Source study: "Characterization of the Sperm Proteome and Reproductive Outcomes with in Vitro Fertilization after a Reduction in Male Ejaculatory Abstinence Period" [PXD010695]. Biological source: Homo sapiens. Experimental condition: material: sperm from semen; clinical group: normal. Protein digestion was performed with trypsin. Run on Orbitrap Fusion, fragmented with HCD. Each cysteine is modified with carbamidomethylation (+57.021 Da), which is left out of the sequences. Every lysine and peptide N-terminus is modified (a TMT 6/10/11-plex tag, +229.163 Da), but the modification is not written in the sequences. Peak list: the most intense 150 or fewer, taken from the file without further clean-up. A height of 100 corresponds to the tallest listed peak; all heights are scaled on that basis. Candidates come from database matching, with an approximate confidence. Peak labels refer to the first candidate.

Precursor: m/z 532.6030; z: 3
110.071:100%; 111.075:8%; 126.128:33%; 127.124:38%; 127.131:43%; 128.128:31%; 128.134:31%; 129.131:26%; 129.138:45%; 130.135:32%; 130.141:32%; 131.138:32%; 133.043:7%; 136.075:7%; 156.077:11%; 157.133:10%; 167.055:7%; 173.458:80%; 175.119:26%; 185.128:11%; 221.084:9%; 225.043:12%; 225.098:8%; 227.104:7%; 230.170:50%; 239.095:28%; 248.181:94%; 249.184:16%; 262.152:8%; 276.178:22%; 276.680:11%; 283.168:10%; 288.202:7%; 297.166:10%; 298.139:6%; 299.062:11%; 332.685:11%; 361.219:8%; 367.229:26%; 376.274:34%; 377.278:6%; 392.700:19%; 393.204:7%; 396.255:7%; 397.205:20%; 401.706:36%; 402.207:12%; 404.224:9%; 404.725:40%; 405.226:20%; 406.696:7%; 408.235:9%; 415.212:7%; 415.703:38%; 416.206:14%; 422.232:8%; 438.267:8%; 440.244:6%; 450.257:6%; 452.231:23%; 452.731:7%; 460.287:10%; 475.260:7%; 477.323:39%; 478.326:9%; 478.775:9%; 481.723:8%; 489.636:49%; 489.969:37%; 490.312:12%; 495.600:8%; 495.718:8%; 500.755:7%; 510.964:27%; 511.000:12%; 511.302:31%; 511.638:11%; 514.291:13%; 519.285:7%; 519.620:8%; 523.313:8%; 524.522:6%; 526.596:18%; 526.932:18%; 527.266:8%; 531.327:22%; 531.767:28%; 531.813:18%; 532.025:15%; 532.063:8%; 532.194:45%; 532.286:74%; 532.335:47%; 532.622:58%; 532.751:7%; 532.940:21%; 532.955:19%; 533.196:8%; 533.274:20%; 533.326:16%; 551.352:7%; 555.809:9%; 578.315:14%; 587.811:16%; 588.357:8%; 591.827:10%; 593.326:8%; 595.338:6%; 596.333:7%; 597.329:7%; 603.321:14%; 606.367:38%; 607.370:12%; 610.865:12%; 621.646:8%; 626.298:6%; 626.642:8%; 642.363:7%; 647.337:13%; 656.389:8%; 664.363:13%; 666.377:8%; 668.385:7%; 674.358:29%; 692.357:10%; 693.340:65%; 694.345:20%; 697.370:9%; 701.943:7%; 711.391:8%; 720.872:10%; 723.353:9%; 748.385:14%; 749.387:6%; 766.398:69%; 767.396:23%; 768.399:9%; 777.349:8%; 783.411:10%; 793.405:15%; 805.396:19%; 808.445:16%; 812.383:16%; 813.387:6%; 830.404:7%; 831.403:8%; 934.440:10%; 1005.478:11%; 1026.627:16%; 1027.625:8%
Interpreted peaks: imm. H = 110.07 | y4 = 766.40 | b5 = 693.34 | whole tag = 230.17 | reporter ion = 129.14 | reporter ion = 127.13 | y2 = 477.32 | y3 = 606.37 | reporter ion = 127.12 | b6 2+ = 415.70 | y1 = 376.27 | reporter ion = 126.13 | reporter ion = 131.14 | reporter ion = 130.14 | reporter ion = 130.14 | reporter ion = 128.13 | reporter ion = 128.13 | reporter ion = 129.13 | y4 iso1 = 767.40 | y5 2+ = 452.23 | b5 iso1 = 694.35 | precursor-H2O 3+ = 526.60 | precursor-H2O 3+ iso1 = 526.93 | b6-H2O = 812.38 | b4 = 578.32 | b6 2+ iso1 = 416.21 | y4-H2O = 748.39 | y3 iso1 = 607.37 | y4 iso2 = 768.40 | y2 iso1 = 478.33 | precursor-H2O 3+ iso2 = 527.27 | y3-H2O = 588.36 | b7 2+ = 495.72 | imm. H iso1 = 111.08 | y5 2+ iso1 = 452.73 | b6 = 830.40 | imm. C(cam) = 133.04 | imm. Y = 136.08 | b6-H2O 2+ = 406.70 | b2 = 450.26 | b6-H2O iso1 = 813.39 | y1 iso1 = 377.28 | y4-H2O iso1 = 749.39
Sequences that fit: {"GYAGN[Deamidated]HCETK": "99%"}
PTMs: deamidation on N5
Elemental formula: C62[13C]8H108N16[15N]2O22S
Monoisotopic mass: 1594.7815 Da
Bonds covered: 7 of 9
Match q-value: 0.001